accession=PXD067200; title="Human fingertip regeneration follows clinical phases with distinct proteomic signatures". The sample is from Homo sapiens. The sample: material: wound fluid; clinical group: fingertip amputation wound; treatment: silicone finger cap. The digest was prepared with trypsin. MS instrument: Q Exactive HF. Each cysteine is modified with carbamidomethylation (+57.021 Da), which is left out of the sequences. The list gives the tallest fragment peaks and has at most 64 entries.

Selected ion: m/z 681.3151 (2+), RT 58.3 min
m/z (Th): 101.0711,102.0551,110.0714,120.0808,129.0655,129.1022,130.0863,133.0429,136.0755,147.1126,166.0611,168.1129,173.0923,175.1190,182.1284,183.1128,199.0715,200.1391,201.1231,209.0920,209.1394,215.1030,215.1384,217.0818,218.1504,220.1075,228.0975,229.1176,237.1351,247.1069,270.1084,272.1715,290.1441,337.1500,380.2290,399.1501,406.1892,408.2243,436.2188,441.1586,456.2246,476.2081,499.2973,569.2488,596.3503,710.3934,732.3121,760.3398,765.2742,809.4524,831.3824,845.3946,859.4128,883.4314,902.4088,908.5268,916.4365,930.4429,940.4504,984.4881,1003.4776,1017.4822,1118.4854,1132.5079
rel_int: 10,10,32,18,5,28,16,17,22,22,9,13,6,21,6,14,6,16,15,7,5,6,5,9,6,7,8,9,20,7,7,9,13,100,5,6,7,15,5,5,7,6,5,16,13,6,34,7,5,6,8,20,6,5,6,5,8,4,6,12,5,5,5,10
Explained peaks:
175.1190 y1 +R
406.1892 y3 +CA
569.2488 y4 +Y
732.3121 y5 +Y
831.3824 y6 +V
902.4088 y7 +A
1003.4776 y8 +T
1118.4854 y9 +D
173.0923 b2 +TA
133.0429 immonium C(cam)
136.0755 immonium Y
Likeliest peptide: TAADTAVYYCAR [confident]
PTMs: only the fixed ones
Elemental formula: C58H88N16O20S
Monoisotopic mass: 1360.6082 Da
Error: +5.5 ppm
Precursor neutral mass: 1360.616 Da
Peptide ends: one end was not made by the enzyme
Order not fixed by the main ion series: T1-A2, C10-A11